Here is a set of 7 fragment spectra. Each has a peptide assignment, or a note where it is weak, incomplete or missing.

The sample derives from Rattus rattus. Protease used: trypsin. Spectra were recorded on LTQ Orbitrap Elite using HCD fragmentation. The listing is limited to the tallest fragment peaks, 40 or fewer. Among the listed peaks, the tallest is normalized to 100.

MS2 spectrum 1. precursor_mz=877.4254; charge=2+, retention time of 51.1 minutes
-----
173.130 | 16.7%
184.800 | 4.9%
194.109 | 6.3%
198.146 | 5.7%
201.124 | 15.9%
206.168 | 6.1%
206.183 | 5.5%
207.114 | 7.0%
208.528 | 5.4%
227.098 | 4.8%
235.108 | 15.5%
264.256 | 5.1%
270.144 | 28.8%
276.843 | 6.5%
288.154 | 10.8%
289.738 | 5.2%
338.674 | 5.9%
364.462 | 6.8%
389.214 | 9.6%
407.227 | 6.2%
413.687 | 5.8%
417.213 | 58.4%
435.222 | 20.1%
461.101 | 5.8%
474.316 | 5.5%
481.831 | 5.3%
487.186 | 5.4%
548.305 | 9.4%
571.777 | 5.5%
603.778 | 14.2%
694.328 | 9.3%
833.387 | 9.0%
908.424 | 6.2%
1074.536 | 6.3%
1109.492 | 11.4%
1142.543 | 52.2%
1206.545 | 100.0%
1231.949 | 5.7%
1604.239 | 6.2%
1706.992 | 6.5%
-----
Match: SISFIPPDGEFELM[Oxidation]R
Assignment confidence: 35%
Neutral mass: 1752.836 Da
Peak labels:
173.130 → a(2)
201.124 → b(2)
207.114 → int. SF-CO
235.108 → int. SF
270.144 → b(3)-H2O
288.154 → b(3)
407.227 → a(4)
417.213 → b(4)-H2O
435.222 → b(4)
548.305 → b(5)
571.777 → y(10)-CH4SO++
603.778 → y(10)++
694.328 → y(5)-NH3
1109.492 → y(9)
1142.543 → y(10)-CH4SO
1206.545 → y(10)

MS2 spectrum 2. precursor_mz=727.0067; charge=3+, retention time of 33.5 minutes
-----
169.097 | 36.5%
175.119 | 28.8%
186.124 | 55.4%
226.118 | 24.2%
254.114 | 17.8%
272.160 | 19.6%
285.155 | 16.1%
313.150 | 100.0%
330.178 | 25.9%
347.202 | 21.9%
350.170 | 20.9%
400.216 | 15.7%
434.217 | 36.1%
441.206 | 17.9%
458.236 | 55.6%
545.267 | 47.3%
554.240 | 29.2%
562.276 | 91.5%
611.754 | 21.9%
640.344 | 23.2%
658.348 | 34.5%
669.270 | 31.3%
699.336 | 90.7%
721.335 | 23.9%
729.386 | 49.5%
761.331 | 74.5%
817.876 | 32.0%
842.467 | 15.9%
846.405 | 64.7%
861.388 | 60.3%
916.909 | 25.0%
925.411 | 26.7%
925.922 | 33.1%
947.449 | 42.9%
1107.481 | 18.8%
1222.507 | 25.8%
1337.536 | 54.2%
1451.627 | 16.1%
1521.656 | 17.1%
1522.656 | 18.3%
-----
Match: [Carbamidomethyl]-SGKQSIAIDDC[Carbamidomethyl]TFHQC[Carbamidomethyl]VR
Assignment confidence: 65%
Runners-up: SGK[Carbamidomethyl]QSIAIDDC[Carbamidomethyl]TFHQC[Carbamidomethyl]VR (5%)
Neutral mass: 2177.998 Da
Peak labels (first sequence):
175.119 → y(1)
186.124 → int. GK
272.160 → int. SIA
313.150 → b(3)-NH3
330.178 → b(3)
350.170 → y(5)++
400.216 → int. QSIA
434.217 → y(3)
441.206 → b(4)-NH3
458.236 → b(4)
545.267 → b(5)
554.240 → y(8)++
562.276 → y(4)
611.754 → y(9)++
640.344 → b(6)-H2O
658.348 → b(6)
669.270 → y(10)++
699.336 → y(5)
721.335 → prec-NH3+++
729.386 → b(7)
761.331 → y(12)++
817.876 → y(13)++
842.467 → b(8)
846.405 → y(6)
861.388 → y(14)++
916.909 → y(15)-NH3++
925.411 → y(15)++
947.449 → y(7)
1107.481 → y(8)
1222.507 → y(9)
1337.536 → y(10)
1521.656 → y(12)
1522.656 → y(12) isotope

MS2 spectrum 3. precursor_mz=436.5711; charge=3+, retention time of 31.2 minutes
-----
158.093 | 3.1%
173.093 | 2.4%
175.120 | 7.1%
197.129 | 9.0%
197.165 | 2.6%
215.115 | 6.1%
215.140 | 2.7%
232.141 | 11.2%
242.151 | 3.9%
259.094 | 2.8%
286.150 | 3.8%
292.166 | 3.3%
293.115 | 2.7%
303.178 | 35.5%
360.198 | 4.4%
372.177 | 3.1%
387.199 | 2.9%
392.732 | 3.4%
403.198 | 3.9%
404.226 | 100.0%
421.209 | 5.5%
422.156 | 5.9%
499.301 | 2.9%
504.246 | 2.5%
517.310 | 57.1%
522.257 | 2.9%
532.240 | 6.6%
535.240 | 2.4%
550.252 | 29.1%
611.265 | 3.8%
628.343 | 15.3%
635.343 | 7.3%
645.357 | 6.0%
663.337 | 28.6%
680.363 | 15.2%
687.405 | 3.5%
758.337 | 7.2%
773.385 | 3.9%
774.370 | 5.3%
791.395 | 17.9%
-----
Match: KYEELQITAGR
Assignment confidence: 99%
Theoretical neutral mass: 1306.6881 Da
Neutral mass: 1306.691 Da
Termini: one end was not made by the enzyme
Order taken from the database: K1-Y2
Peak labels:
158.093 → y(1)-NH3
173.093 → int. TA
175.120 → y(1)
197.129 → int. IT-H2O
215.115 → y(2)-NH3
215.140 → int. IT
232.141 → y(2)
242.151 → int. LQ
259.094 → int. EE
286.150 → y(3)-NH3
292.166 → b(2)
293.115 → int. YE
303.178 → y(3)
372.177 → int. EEL
387.199 → y(4)-NH3
403.198 → b(3)-H2O
404.226 → y(4)
421.209 → b(3)
422.156 → int. YEE
499.301 → y(5)-H2O
517.310 → y(5)
522.257 → a(4)
532.240 → b(4)-H2O
535.240 → int. YEEL
550.252 → b(4)
628.343 → y(6)-NH3
635.343 → a(5)
663.337 → b(5)
773.385 → b(6)-H2O
774.370 → b(6)-NH3
791.395 → b(6)

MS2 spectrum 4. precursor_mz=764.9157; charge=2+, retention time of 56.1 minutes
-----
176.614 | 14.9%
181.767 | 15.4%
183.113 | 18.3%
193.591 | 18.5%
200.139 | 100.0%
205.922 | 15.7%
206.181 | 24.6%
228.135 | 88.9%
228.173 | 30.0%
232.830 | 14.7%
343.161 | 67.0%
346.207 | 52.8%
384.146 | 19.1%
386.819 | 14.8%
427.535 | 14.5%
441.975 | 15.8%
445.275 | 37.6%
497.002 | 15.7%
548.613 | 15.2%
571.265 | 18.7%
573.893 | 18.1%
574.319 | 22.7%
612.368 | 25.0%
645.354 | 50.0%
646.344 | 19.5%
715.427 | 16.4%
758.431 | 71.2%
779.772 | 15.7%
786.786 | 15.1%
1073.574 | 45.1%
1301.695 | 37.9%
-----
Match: NLDLDSIIAEVKAQ
Assignment confidence: 99%
Theoretical neutral mass: 1527.8144 Da
Neutral mass: 1527.817 Da
Termini: one end was not made by the enzyme
Order taken from the database: N1-L2, S6-I7, K12-Q14
Peak labels:
200.139 → a(2)
228.135 → b(2)
343.161 → b(3)
346.207 → y(3)
445.275 → y(4)
571.265 → b(5)
574.319 → y(5)
645.354 → y(6)
758.431 → y(7)
1073.574 → y(10)
1301.695 → y(12)

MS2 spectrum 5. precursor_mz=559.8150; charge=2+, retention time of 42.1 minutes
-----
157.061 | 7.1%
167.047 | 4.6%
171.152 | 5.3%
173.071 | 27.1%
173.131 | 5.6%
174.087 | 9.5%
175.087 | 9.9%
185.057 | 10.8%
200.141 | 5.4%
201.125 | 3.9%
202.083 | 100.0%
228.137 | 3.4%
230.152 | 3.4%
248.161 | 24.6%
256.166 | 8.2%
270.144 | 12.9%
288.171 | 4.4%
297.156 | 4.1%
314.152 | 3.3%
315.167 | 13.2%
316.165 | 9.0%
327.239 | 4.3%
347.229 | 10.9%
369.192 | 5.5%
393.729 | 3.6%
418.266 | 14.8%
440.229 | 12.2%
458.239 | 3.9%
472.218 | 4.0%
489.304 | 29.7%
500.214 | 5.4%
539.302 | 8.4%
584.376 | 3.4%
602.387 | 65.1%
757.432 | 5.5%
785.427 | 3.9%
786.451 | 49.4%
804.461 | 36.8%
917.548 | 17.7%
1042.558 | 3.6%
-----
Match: SNIW[Oxidation]LAAVTK
Assignment confidence: 90%
Theoretical neutral mass: 1117.6132 Da
Neutral mass: 1117.615 Da
Order taken from the database: S1-N2, T9-K10
Peak labels:
174.087 → a(2)
185.057 → b(2)-NH3
201.125 → int. VT
202.083 → b(2)
230.152 → y(2)-H2O
248.161 → y(2)
256.166 → int. LAA
288.171 → int. IW[Oxidation]-CO
297.156 → b(3)-H2O
315.167 → b(3)
316.165 → int. IW[Oxidation]
347.229 → y(3)
393.729 → y(7)-H2O++
418.266 → y(4)
458.239 → int. W[Oxidation]LAA
489.304 → y(5)
500.214 → b(4)-NH3
584.376 → y(6)-H2O
602.387 → y(6)
786.451 → y(7)-H2O
804.461 → y(7)
917.548 → y(8)

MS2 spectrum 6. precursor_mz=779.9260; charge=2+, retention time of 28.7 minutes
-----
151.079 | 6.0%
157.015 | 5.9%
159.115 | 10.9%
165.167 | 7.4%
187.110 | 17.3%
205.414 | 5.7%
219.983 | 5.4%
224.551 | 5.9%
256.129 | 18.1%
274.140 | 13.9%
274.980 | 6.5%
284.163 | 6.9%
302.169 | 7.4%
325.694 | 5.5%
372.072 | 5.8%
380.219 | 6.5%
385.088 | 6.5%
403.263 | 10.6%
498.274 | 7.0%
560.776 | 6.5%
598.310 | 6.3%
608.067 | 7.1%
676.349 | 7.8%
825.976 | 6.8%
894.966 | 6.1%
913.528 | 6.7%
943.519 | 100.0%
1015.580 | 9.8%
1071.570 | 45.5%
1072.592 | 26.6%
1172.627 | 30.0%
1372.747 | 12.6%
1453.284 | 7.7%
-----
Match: SVSLTGAPESVQK[Carbamidomethyl]AK
Assignment confidence: 35%
Neutral mass: 1557.837 Da
Peak labels:
159.115 → a(2)
187.110 → b(2)
256.129 → b(3)-H2O
274.140 → b(3)
284.163 → int. SLT-H2O
302.169 → int. SLT
403.263 → y(3)
598.310 → b(7)-H2O
943.519 → y(8)
1071.570 → y(10)
1172.627 → y(11)
1372.747 → y(13)

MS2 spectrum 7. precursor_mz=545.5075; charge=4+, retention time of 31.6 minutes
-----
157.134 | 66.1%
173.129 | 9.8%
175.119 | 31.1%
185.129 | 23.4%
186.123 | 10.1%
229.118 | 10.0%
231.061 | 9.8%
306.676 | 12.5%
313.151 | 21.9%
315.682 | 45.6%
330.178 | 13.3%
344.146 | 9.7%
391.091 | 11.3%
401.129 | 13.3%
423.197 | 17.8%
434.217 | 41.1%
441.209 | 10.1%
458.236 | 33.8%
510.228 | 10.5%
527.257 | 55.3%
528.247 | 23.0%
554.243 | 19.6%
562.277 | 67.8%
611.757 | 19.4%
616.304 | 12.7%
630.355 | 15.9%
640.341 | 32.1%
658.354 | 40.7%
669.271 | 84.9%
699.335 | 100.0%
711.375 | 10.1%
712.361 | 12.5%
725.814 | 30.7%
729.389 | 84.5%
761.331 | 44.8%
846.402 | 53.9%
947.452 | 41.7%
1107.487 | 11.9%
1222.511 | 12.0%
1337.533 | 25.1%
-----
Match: SGK[Carbamidomethyl]QSIAIDDC[Carbamidomethyl]TFHQC[Carbamidomethyl]VR
Assignment confidence: 45%
Runners-up: [Carbamidomethyl]-SGKQSIAIDDC[Carbamidomethyl]TFHQC[Carbamidomethyl]VR (30%)
Neutral mass: 2178.001 Da
Peak labels (first sequence):
157.134 → int. IA-CO
175.119 → y(1)
185.129 → int. IA
229.118 → int. ID
231.061 → int. DD
313.151 → b(3)-NH3
330.178 → b(3)
344.146 → int. IDD
391.091 → int. DDC[Carbamidomethyl]
434.217 → y(3)
441.209 → b(4)-NH3
458.236 → b(4)
527.257 → b(5)-H2O
528.247 → b(5)-NH3
554.243 → y(8)++
562.277 → y(4)
611.757 → y(9)++
630.355 → a(6)
640.341 → b(6)-H2O
658.354 → b(6)
669.271 → y(10)++
699.335 → y(5)
711.375 → b(7)-H2O
712.361 → b(7)-NH3
725.814 → y(11)++
729.389 → b(7)
761.331 → y(12)++
846.402 → y(6)
947.452 → y(7)
1107.487 → y(8)
1222.511 → y(9)
1337.533 → y(10)